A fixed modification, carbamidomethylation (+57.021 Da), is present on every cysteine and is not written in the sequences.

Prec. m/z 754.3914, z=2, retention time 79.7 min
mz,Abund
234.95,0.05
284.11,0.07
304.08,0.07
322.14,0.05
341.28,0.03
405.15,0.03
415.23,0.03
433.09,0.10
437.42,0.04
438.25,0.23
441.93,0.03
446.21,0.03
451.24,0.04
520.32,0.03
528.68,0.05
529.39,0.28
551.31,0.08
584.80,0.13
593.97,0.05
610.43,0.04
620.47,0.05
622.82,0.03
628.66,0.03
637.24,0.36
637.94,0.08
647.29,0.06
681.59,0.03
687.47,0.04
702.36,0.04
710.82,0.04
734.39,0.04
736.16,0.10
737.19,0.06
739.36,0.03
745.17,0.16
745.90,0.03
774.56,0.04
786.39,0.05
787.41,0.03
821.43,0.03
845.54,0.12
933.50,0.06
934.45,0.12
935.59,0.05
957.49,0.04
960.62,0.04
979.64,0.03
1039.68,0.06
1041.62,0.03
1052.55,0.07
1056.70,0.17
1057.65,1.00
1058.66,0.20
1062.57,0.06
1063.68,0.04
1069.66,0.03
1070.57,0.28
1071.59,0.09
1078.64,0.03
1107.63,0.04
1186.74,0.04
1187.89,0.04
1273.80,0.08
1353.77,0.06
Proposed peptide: SFSEPDASK(+8)LPWK(+8) 99%
Mods: a heavy SILAC label on K9 and a heavy SILAC label on K13
Mass error: -0.5 ppm
Intensity explained: 67%
Cleavages seen: 11 of 12
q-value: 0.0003
Neutral mass: 1506.768 Da
Order taken from the database: S1-F2
Marked peaks: 234.95: b2, 304.08: b3-H2O, 322.14: b3, 341.28: y2, 433.09: b4-H2O, 438.25: y3, 451.24: b4, 529.39: y9²⁺, 551.31: y4, 593.97: y10²⁺, 637.24: y11²⁺, 687.47: y5, 734.39: b7, 745.17: prec-H2O²⁺, 774.56: y6, 821.43: b8, 845.54: y7, 957.49: b9, 960.62: y8, 1039.68: y9-H2O, 1052.55: b10-H2O, 1057.65: y9, 1058.66: y9 M+1, 1070.57: b10, 1071.59: b10 M+1, 1186.74: y10, 1273.80: y11, 1353.77: b12

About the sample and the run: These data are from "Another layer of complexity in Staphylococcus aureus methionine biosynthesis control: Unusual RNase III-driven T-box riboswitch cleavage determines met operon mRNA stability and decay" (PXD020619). The sample analysed here came from Staphylococcus aureus subsp. aureus str. Newman. Cleavage enzyme: trypsin. Fragmentation was done with CID. MS2 resolution: low (0.5 m/z tolerance).